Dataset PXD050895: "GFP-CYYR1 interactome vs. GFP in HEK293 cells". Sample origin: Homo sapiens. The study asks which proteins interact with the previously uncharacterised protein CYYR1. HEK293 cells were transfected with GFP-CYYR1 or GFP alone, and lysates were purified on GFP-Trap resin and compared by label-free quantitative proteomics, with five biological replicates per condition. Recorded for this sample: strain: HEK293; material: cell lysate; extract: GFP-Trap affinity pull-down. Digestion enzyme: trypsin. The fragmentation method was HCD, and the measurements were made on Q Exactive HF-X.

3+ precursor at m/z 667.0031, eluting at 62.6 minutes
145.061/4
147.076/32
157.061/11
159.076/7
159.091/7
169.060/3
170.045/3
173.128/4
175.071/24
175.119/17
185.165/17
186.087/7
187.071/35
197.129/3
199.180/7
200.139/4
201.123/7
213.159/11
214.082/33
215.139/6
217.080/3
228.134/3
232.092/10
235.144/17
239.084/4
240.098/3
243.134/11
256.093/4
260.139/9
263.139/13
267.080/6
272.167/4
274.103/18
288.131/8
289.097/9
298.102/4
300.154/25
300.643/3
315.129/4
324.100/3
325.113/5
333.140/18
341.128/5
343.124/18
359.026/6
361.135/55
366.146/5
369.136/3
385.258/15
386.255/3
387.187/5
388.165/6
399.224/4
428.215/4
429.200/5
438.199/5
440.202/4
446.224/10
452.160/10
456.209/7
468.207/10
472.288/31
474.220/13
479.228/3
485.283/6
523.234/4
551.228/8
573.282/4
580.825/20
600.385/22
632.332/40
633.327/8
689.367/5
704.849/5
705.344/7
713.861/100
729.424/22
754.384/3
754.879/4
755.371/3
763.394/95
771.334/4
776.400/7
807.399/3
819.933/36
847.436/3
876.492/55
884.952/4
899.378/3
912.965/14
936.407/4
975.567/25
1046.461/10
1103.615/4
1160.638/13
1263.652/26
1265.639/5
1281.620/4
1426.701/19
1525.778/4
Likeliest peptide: SSGEIVYCGQVFEKSPLR
Est. probability: 99%
Modified residues: none; Molecular formula: C88H139N23O28S; Intensity explained: 83%; Backbone bonds with an ion: 15 of 17; Measured neutral mass: 1997.987 Da
Ions assigned:
m/z 145.06: int(SG)
m/z 147.08: a(2)
m/z 157.06: b(2)-H2O
m/z 159.08: int(GE-CO)
m/z 169.06: int(GE-H2O)
m/z 175.07: b(2)
m/z 175.12: y(1)
m/z 185.17: int(IV-CO)
m/z 186.09: int(GQ)
m/z 187.07: int(GE)
m/z 213.16: int(IV)
m/z 214.08: b(3)-H2O
m/z 215.14: int(EI-CO)
m/z 228.13: y(4)-NH3++
m/z 232.09: b(3)
m/z 235.14: int(VY-CO)
m/z 239.08: int(YC-CO)
m/z 243.13: int(EI)
m/z 256.09: int(SGE-H2O)
m/z 263.14: int(VY)
m/z 267.08: int(YC)
m/z 274.10: int(SGE)
m/z 289.10: int(CGQ)
m/z 300.15: int(GEI)
m/z 324.10: int(YCG)
m/z 333.14: a(4)
m/z 343.12: b(4)-H2O
m/z 361.14: b(4)
m/z 366.15: int(VYC)
m/z 385.26: y(3)
m/z 387.19: int(SGEI)
m/z 388.17: int(CGQV)
m/z 399.22: int(GEIV)
m/z 446.22: a(5)
m/z 452.16: int(YCGQ)
m/z 456.21: b(5)-H2O
m/z 472.29: y(4)
m/z 474.22: b(5)
m/z 573.28: b(6)
m/z 580.83: y(10)++
m/z 600.39: y(5)
m/z 632.33: y(11)++
m/z 704.85: y(12)-H2O++
m/z 705.34: y(12)-NH3++
m/z 713.86: y(12)++
m/z 729.42: y(6)
m/z 754.38: y(13)-H2O++
m/z 754.88: y(13)-NH3++
m/z 763.39: y(13)++
m/z 819.93: y(14)++
m/z 876.49: y(7)
m/z 912.97: y(16)++
m/z 975.57: y(8)
m/z 1103.62: y(9)
m/z 1160.64: y(10)
m/z 1263.65: y(11)
m/z 1426.70: y(12)
m/z 1525.78: y(13)